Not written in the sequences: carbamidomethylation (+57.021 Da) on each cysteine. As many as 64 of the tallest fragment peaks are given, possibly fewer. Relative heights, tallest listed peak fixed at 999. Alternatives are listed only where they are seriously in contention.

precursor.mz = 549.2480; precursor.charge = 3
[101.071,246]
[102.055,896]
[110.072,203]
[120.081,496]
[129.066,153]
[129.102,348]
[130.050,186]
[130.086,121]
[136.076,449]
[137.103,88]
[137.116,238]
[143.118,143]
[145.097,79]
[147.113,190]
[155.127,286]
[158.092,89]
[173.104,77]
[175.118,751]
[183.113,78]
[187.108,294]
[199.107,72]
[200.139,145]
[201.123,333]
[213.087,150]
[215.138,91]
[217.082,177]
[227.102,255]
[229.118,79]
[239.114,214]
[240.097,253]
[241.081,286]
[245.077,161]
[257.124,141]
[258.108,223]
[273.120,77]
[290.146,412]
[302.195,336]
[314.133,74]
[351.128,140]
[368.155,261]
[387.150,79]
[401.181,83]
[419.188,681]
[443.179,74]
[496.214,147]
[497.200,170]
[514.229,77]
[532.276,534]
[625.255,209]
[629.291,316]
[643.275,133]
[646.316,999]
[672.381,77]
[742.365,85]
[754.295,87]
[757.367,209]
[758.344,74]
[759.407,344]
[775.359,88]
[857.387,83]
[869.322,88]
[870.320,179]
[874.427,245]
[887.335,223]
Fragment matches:
y1: 175.118
y2: 290.146
y3: 419.188
y4: 532.276
y5: 646.316
y6: 759.407
y7: 874.427
b2: 257.124
b4: 514.229
b5: 643.275
b7: 887.335
y1-NH3: 158.092
y2-NH3: 273.120
y3-H2O: 401.181
y5-NH3: 629.291
y6-NH3: 742.365
y7-NH3: 857.387
b2-H2O: 239.114
b2-NH3: 240.097
b3-NH3: 368.155
b4-H2O: 496.214
b4-NH3: 497.200
b5-H2O: 625.255
b6-H2O: 754.295
b7-H2O: 869.322
b7-NH3: 870.320
a1: 101.071
int DL-CO: 201.123
int ED-CO: 217.082
int DL: 229.118
int ED: 245.077
int QE: 258.108
int QEE: 387.150
Imm-E: 102.055
Ranking:
#1 QQQEEEDLNLEDR [99%]
Modified residues: none; Precursor error: -0.3 ppm; Intensity explained: 62%; Protein: G patch domain-containing protein 4 (GPATCH4, Q5T3I0); Protein's organism: Homo sapiens; Residues the ladder does not order: Q3-E4

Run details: Taxon: Homo sapiens. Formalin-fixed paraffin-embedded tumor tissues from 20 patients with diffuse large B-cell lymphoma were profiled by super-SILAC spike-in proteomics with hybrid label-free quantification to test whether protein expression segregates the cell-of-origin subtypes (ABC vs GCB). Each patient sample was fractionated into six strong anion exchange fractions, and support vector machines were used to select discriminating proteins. Recorded for this sample: material: formalin-fixed paraffin-embedded tumor tissue; clinical group: diffuse large B-cell lymphoma; mixed: patient tumor and super-SILAC cell line standard; extract: tryptic peptides, strong anion exchange fractionation. Enzyme: trypsin. Note that fragmentation was by HCD.